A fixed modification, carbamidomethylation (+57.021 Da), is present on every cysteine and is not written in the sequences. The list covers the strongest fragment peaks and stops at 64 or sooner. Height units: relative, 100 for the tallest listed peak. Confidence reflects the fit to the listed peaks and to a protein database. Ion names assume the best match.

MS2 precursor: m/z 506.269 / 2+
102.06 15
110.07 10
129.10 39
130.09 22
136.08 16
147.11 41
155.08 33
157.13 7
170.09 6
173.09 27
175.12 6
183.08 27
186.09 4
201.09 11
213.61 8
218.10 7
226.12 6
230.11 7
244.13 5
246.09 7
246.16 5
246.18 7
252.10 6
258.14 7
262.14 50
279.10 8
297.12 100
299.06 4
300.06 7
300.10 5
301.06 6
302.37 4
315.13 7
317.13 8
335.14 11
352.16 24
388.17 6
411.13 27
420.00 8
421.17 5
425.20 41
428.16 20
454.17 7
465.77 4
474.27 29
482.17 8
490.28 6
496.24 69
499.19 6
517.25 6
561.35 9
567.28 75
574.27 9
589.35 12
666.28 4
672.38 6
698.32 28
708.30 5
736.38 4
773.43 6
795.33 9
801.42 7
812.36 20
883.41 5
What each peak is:
E immonium: 102.06
y1-H2O: 129.10
y1-NH3: 130.09
Y immonium: 136.08
y1: 147.11
y2-H2O: 258.14
precursor-CH4SO 2+: 474.27
b4: 490.28
a5: 561.35
b5: 589.35
b6-CH4SO: 672.38
b6: 736.38
b7-CH4SO: 801.42
Leading candidate: RGYLVM[Oxidation]EK - 90%
Molecular formula: C44H74N12O13S; Calculated mass: 1010.5219 Da; Intensity explained: 21%; Bonds covered: 4 of 7; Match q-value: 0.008; Species: Saccharomyces cerevisiae; Residues the ladder does not order: R1-L4
Further peaks fit a co-eluting peptide: EANMAAYDK/2 at m/z 506.72, with b2 201.09, y2 262.14, b3 315.13, y3 425.20, y4 496.24, y5 567.28, y6 698.32, y7 812.36

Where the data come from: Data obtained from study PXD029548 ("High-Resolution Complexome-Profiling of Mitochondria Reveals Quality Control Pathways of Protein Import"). The sample was obtained from Saccharomyces cerevisiae. Protein digestion was performed with trypsin. The peptides were measured on Orbitrap Exploris 480.